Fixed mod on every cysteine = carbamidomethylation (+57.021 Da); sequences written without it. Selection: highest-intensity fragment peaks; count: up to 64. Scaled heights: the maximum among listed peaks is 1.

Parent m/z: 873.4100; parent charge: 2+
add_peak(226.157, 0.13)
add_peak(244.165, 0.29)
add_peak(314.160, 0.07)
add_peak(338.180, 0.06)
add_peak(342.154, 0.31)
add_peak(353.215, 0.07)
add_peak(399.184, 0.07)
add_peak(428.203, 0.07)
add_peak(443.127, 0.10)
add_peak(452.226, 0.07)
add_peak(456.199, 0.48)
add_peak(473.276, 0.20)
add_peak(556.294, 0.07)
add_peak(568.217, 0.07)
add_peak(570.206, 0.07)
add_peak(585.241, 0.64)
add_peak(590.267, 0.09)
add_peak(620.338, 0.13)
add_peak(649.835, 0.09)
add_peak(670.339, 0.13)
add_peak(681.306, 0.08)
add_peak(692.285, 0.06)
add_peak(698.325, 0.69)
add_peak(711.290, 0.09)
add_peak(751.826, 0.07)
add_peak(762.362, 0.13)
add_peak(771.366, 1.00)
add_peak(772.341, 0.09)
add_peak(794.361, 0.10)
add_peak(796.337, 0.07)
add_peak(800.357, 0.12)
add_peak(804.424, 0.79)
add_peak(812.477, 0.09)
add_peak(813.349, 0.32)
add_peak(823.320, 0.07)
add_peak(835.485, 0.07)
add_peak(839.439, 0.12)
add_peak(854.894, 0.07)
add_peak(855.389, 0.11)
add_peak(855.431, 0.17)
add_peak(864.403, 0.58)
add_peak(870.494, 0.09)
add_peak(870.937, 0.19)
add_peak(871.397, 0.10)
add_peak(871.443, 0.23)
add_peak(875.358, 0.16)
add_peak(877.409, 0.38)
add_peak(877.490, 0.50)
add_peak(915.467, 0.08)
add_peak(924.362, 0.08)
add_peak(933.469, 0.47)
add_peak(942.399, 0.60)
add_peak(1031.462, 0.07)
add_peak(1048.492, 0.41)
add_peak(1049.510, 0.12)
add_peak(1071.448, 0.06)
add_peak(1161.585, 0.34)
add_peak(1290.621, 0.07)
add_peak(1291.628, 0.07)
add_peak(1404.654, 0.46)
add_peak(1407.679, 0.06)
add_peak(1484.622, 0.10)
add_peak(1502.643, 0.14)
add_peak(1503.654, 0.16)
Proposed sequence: FGHNEIDEPSFTQPK (0.99)
PTMs: none
Chemical formula: C78H112N20O26
Theoretical neutral mass: 1744.8057 Da
Bond coverage: 11 of 14
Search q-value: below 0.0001
Residues the ladder does not order: F1-G2, P9-S10, T12-Q13
Ion assignments:
add_peak(226.157, 0.13) (y2-H2O)
add_peak(244.165, 0.29) (y2)
add_peak(314.160, 0.07) (a3)
add_peak(338.180, 0.06) (n/a)
add_peak(342.154, 0.31) (b3)
add_peak(353.215, 0.07) (n/a)
add_peak(399.184, 0.07) (n/a)
add_peak(428.203, 0.07) (a4)
add_peak(443.127, 0.10) (n/a)
add_peak(452.226, 0.07) (n/a)
add_peak(456.199, 0.48) (b4)
add_peak(473.276, 0.20) (y4)
add_peak(556.294, 0.07) (n/a)
add_peak(568.217, 0.07) (b5-NH3)
add_peak(570.206, 0.07) (n/a)
add_peak(585.241, 0.64) (b5)
add_peak(590.267, 0.09) (n/a)
add_peak(620.338, 0.13) (y5)
add_peak(649.835, 0.09) (n/a)
add_peak(670.339, 0.13) (n/a)
add_peak(681.306, 0.08) (b6-NH3)
add_peak(692.285, 0.06) (n/a)
add_peak(698.325, 0.69) (b6)
add_peak(711.290, 0.09) (n/a)
add_peak(751.826, 0.07) (b13(2+))
add_peak(762.362, 0.13) (y13-H2O(2+))
add_peak(771.366, 1.00) (y13(2+))
add_peak(772.341, 0.09) (n/a)
add_peak(794.361, 0.10) (n/a)
add_peak(796.337, 0.07) (b7-NH3)
add_peak(800.357, 0.12) (b14(2+))
add_peak(804.424, 0.79) (y7)
add_peak(812.477, 0.09) (n/a)
add_peak(813.349, 0.32) (b7)
add_peak(823.320, 0.07) (n/a)
add_peak(835.485, 0.07) (n/a)
add_peak(839.439, 0.12) (n/a)
add_peak(854.894, 0.07) (n/a)
add_peak(855.389, 0.11) (n/a)
add_peak(855.431, 0.17) (n/a)
add_peak(864.403, 0.58) (precursor-H2O(2+))
add_peak(870.494, 0.09) (n/a)
add_peak(870.937, 0.19) (n/a)
add_peak(871.397, 0.10) (n/a)
add_peak(871.443, 0.23) (n/a)
add_peak(875.358, 0.16) (n/a)
add_peak(877.409, 0.38) (n/a)
add_peak(877.490, 0.50) (n/a)
add_peak(915.467, 0.08) (y8-H2O)
add_peak(924.362, 0.08) (n/a)
add_peak(933.469, 0.47) (y8)
add_peak(942.399, 0.60) (b8)
add_peak(1031.462, 0.07) (y9-NH3)
add_peak(1048.492, 0.41) (y9)
add_peak(1049.510, 0.12) (n/a)
add_peak(1071.448, 0.06) (n/a)
add_peak(1161.585, 0.34) (y10)
add_peak(1290.621, 0.07) (y11)
add_peak(1291.628, 0.07) (y11 M+1)
add_peak(1404.654, 0.46) (y12)
add_peak(1407.679, 0.06) (n/a)
add_peak(1484.622, 0.10) (b13-H2O)
add_peak(1502.643, 0.14) (b13)
add_peak(1503.654, 0.16) (b13 M+1)

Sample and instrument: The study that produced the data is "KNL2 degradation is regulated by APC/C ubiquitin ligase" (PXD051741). The sample derives from Arabidopsis thaliana. The sample: extract: IgG bead affinity purification, in-gel tryptic digest. The proteins were cleaved with trypsin. Recorded on maXis.